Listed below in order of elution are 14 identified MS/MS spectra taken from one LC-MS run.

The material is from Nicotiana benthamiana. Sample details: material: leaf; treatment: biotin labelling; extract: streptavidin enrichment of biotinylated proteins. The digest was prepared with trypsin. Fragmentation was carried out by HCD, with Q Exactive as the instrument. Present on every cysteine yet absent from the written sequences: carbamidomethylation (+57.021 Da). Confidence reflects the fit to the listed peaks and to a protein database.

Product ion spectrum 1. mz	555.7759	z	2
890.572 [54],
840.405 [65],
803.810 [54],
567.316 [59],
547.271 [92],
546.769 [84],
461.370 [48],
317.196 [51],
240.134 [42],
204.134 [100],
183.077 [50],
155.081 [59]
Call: QAASDATYVGK
Estimated confidence: 90%
Alternative assignments: -
Modifications: none; Molecular formula: C47H75N13O18; Matched intensity: 59%; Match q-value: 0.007
Explained peaks: {"204.134": "y2", "567.316": "y5", "840.405": "y8", "183.077": "b2-NH3", "546.769": "precursor-H2O 2+", "547.271": "precursor-NH3 2+"}

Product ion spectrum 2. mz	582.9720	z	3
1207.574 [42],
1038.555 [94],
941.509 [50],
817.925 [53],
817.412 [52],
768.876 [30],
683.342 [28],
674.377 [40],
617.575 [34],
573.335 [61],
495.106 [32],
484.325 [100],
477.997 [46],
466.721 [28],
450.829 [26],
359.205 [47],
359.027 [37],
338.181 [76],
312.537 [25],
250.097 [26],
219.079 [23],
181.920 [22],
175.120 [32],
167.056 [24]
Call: IPSKNPSEGYTTLPSR
Estimated confidence: 90%
Alternative assignments: -
Modifications: none; Molecular formula: C76H123N21O26; Matched intensity: 29%; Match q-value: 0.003
Explained peaks: {"175.120": "y1", "359.205": "y3", "573.335": "y5", "674.377": "y6", "1207.574": "y11", "768.876": "y14 2+", "817.412": "y15 2+"}

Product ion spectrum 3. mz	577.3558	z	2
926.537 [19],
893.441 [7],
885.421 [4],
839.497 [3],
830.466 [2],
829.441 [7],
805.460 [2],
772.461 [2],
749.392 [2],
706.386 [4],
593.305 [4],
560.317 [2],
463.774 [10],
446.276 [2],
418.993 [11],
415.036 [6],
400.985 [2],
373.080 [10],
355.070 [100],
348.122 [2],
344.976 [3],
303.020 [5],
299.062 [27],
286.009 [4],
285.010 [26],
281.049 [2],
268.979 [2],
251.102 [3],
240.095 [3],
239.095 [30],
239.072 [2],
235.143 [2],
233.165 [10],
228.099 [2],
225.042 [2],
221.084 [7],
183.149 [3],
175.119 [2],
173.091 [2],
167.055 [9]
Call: KVPGNLVISAR
Estimated confidence: 90%
Alternative assignments: -
Modifications: none; Molecular formula: C51H92N16O14; Matched intensity: 10%; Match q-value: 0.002
Explained peaks: {"175.119": "y1", "446.276": "y4", "772.461": "y7", "926.537": "y9", "463.774": "y9 2+"}

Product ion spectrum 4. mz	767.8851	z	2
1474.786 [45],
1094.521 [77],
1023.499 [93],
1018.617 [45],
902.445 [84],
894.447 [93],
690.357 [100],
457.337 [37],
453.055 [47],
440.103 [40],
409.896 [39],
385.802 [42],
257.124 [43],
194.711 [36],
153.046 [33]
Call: ALAGQAEGFGGSSIGGR
Estimated confidence: 90%
Alternative assignments: -
Modifications: none; Molecular formula: C64H103N21O23; Matched intensity: 57%; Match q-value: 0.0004
Explained peaks: {"690.357": "y8", "894.447": "y10", "1023.499": "y11", "1094.521": "y12", "902.445": "b10", "257.124": "AGQ internal"}

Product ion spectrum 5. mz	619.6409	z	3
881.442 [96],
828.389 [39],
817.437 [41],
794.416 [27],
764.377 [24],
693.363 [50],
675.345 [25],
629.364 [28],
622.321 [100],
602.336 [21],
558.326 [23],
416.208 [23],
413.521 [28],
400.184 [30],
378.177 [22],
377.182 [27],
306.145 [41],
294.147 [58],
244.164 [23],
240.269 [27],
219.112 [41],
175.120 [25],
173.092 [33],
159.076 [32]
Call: SAFAAAEQTVSTAGSAIM(ox)K
Estimated confidence: 90%
Alternative assignments: -
Modifications: oxidation on M18; Molecular formula: C78H129N21O29S; Matched intensity: 74%; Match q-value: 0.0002
Explained peaks: {"294.147": "y2", "622.321": "y6", "693.363": "y7", "794.416": "y8", "881.442": "y9", "159.076": "b2", "306.145": "b3", "377.182": "b4", "558.326": "y6-CH4SO", "629.364": "y7-CH4SO", "675.345": "y7-H2O", "817.437": "y9-CH4SO", "173.092": "TA internal", "219.112": "AF internal", "400.184": "AAEQ internal"}

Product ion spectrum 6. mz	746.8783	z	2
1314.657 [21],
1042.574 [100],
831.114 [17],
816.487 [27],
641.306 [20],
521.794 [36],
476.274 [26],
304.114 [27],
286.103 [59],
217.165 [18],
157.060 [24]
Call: SSEFPEVQIITDK
Estimated confidence: 90%
Alternative assignments: -
Modifications: none; Molecular formula: C66H105N15O24; Matched intensity: 80%; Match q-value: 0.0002
Explained peaks: {"476.274": "y4", "816.487": "y7", "1042.574": "y9", "521.794": "y9 2+", "304.114": "b3", "157.060": "b2-H2O", "286.103": "b3-H2O"}

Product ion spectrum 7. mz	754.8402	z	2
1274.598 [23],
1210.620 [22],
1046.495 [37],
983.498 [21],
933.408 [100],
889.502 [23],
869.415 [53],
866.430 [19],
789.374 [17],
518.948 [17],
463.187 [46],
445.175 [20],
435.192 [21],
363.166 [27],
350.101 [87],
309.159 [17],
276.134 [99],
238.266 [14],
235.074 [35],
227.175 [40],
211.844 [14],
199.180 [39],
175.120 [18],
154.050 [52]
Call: SM(ox)DLLSQFM(ox)NYK
Estimated confidence: 90%
Alternative assignments: -
Modifications: oxidation on M2 and oxidation on M9; Molecular formula: C65H101N15O22S2; Matched intensity: 73%; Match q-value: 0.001
Explained peaks: {"933.408": "y7", "1046.495": "y8", "1274.598": "y10", "235.074": "b2", "350.101": "b3", "463.187": "b4", "869.415": "y7-CH4SO", "445.175": "b4-H2O", "435.192": "a4", "199.180": "LL-CO internal", "227.175": "LL internal", "276.134": "QF internal", "363.166": "SQF internal"}

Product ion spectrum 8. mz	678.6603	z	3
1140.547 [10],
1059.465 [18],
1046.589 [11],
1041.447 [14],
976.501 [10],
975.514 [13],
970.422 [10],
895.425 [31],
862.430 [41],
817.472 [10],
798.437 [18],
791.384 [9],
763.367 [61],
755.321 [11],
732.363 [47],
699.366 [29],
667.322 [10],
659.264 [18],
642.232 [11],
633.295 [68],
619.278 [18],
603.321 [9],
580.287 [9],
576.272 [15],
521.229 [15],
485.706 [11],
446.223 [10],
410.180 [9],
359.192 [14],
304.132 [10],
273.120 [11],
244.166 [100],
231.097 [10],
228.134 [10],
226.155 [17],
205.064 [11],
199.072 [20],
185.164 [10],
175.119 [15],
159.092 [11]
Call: TENQDAIDTAIVGM(ox)LSDPK
Estimated confidence: 90%
Alternative assignments: -
Modifications: oxidation on M14; Molecular formula: C84H140N22O34S; Matched intensity: 53%; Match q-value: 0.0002
Explained peaks: {"244.166": "y2", "359.192": "y3", "446.223": "y4", "763.367": "y7", "862.430": "y8", "975.514": "y9", "231.097": "b2", "659.264": "b6", "1059.465": "b10", "226.155": "y2-H2O", "699.366": "y7-CH4SO", "798.437": "y8-CH4SO", "642.232": "b6-NH3", "755.321": "b7-NH3", "970.422": "b9-H2O", "1041.447": "b10-H2O", "205.064": "GM(ox) internal", "304.132": "VGM(ox) internal"}

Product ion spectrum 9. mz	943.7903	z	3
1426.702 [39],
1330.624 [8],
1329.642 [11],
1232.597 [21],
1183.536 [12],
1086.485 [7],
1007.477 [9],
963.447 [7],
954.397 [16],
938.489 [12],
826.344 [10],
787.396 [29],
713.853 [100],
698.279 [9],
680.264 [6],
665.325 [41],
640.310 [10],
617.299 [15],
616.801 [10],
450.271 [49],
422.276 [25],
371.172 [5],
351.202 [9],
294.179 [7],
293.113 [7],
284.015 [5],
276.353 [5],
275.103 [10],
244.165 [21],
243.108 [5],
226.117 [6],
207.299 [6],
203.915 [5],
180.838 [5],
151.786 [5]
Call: (ac)-SYYNQQQPPVGVPPPQGYPPEGYPK
Estimated confidence: 90%
Alternative assignments: -
Modifications: acetylation on the N-terminus; Molecular formula: C132H185N31O39; Matched intensity: 83%; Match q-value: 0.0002
Explained peaks: {"244.165": "y2", "787.396": "y7", "1007.477": "y9", "1232.597": "y11", "616.801": "y11 2+", "1329.642": "y12", "665.325": "y12 2+", "1426.702": "y13", "713.853": "y13 2+", "938.489": "y18 2+", "293.113": "b2", "698.279": "b5", "826.344": "b6", "954.397": "b7", "275.103": "b2-H2O", "680.264": "b5-H2O", "226.117": "QP internal", "243.108": "NQ internal", "294.179": "PPV internal", "351.202": "PPVG internal", "450.271": "PPVGV internal", "640.310": "PPPQGY internal", "617.299": "y11 2+ isotope"}

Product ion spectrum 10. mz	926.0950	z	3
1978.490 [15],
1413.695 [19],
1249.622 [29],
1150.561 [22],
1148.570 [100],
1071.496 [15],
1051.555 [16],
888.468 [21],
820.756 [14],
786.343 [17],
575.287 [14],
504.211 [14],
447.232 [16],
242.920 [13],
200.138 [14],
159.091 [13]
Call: NIM(ox)ENPAWYTQYTPYQAEISQGR
Estimated confidence: 90%
Alternative assignments: -
Modifications: oxidation on M3; Molecular formula: C123H178N32O40S; Matched intensity: 68%; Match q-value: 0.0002
Explained peaks: {"447.232": "y4", "888.468": "y8", "1148.570": "y10", "1249.622": "y11", "504.211": "b4", "786.343": "b7", "1071.496": "y18-NH3 2+", "200.138": "a2", "159.091": "immonium W"}

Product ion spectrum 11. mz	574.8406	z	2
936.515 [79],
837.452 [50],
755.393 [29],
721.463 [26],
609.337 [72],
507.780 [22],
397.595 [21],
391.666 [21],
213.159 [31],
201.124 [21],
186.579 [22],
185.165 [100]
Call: VLVDIPFAFK
Estimated confidence: 90%
Alternative assignments: -
Modifications: none; Molecular formula: C58H89N11O13; Matched intensity: 67%; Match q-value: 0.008
Explained peaks: {"609.337": "y5", "837.452": "y7", "936.515": "y8", "213.159": "b2", "185.165": "a2"}

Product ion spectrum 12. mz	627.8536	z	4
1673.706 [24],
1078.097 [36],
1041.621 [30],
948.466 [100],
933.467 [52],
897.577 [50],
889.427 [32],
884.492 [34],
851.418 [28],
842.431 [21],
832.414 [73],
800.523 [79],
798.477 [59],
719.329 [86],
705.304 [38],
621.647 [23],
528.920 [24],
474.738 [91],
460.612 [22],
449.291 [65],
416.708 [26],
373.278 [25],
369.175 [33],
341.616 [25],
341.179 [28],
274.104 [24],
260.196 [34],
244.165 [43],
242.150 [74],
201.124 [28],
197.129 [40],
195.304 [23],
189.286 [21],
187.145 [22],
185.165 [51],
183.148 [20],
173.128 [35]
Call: AAVIGDTIGDPLKDTSGPSLNILIK
Estimated confidence: 90%
Alternative assignments: -
Modifications: none; Molecular formula: C111H190N28O37; Matched intensity: 33%; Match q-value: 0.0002
Explained peaks: {"260.196": "y2", "373.278": "y3", "187.145": "y3 2+", "800.523": "y7", "897.577": "y8", "449.291": "y8 2+", "1041.621": "y10", "798.477": "y15 2+", "884.492": "y17 2+", "242.150": "b3", "274.104": "GDT internal"}

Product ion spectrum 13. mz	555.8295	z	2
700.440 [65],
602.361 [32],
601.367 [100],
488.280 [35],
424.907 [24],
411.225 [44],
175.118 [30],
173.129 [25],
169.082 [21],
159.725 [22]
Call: (pyro)-QVSLVLEAIR
Estimated confidence: 90%
Alternative assignments: -
Modifications: cyclisation to pyroglutamate on the N-terminus; Molecular formula: C50H87N13O15; Matched intensity: 69%; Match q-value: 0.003
Explained peaks: {"175.118": "y1", "488.280": "y4", "601.367": "y5", "700.440": "y6", "411.225": "b4"}

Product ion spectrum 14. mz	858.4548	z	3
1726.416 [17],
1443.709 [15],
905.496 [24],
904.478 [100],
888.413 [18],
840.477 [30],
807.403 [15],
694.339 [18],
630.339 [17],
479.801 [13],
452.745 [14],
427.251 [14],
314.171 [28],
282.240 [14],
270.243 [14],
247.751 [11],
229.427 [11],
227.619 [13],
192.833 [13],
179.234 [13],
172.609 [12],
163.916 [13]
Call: VVDIPNSM(ox)TILDELLPISLEM(ox)AK
Estimated confidence: 90%
Alternative assignments: -
Modifications: oxidation on M8 and oxidation on M21; Molecular formula: C113H193N25O38S2; Matched intensity: 54%; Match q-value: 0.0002
Explained peaks: {"694.339": "y6", "904.478": "y8", "452.745": "y8 2+", "630.339": "y11 2+", "314.171": "b3", "427.251": "b4", "1443.709": "b13", "840.477": "y8-CH4SO"}